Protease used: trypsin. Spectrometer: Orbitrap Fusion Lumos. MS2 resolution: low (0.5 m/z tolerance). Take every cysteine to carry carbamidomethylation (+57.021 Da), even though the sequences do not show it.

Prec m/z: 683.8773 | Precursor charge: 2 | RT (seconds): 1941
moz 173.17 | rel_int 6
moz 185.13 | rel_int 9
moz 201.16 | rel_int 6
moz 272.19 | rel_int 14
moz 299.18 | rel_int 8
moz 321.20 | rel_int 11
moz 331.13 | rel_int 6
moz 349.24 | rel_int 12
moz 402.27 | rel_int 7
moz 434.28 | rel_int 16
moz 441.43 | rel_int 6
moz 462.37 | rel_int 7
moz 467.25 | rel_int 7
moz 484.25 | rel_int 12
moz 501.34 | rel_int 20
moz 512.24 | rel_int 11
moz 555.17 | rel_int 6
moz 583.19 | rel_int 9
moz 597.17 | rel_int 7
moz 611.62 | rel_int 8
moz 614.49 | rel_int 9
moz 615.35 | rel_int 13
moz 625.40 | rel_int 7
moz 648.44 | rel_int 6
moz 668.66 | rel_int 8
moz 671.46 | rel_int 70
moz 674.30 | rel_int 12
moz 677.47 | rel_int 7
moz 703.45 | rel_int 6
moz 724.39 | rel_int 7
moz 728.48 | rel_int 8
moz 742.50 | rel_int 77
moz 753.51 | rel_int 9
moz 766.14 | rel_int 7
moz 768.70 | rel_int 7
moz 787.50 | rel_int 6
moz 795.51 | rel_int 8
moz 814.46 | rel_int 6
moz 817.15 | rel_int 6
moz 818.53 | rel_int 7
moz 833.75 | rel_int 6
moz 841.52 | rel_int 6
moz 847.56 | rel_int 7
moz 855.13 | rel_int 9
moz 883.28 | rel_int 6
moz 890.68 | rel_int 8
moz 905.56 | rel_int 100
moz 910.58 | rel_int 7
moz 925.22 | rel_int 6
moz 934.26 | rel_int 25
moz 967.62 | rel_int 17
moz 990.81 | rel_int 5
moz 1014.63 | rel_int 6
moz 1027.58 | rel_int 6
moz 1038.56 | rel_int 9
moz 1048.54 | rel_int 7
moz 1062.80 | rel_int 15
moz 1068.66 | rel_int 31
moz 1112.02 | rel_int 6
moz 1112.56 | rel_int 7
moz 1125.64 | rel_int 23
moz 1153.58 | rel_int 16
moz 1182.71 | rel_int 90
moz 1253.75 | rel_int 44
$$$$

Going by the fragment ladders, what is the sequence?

The precursor ion (m/z 683.8773, charge 2+) has a neutral mass of 1365.740 Da.

The y-ion series, read from the C-terminus, with a start of 19.018 (water plus a proton):
y ion 402.27: +383.25 = an open gap
y ion 501.34: +99.07 = V
y ion 614.49: +113.15 = L/I
y ion 671.46: +56.97 = G
y ion 742.50: +71.04 = A
y ion 905.56: +163.06 = Y
y ion 1068.66: +163.10 = Y
y ion 1125.64: +56.98 = G
y ion 1182.71: +57.07 = G
y ion 1253.75: +71.04 = A
Last y -> MH+ (whole peptide): 113.00 = L/I

Stepping through the b ions from the N-terminus, beginning from a proton (1.007):
b2 185.13: +184.12 = a gap (could be A + L/I, or P + S, in either order)
b ion 299.18: +114.05 = possibly N, or G + G
b ion 462.37: +163.19 = Y
b ion 625.40: +163.03 = Y
b ion 753.51: +128.11 = a gap (could be K/Q, or A + G, in either order)

These singly charged ions give only part of the sequence: LAGGYYAGLV{383.25}. I and L are not distinguished.

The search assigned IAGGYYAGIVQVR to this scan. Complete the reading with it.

383.25: QVR, 383.228 by calculation
Calculated mass 1365.740 Da; observed 1365.740 Da.

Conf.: confident, 99%
Explained peaks: 185.13 b2; 299.18 b4; 402.27 y3; 434.28 a5; 462.37 b5; 484.25 y4-NH3; 501.34 y4; 614.49 y5; 625.40 b6; 671.46 y6; 742.50 y7; 753.51 b8; 905.56 y8; 1068.66 y9; 1125.64 y10; 1182.71 y11; 1253.75 y12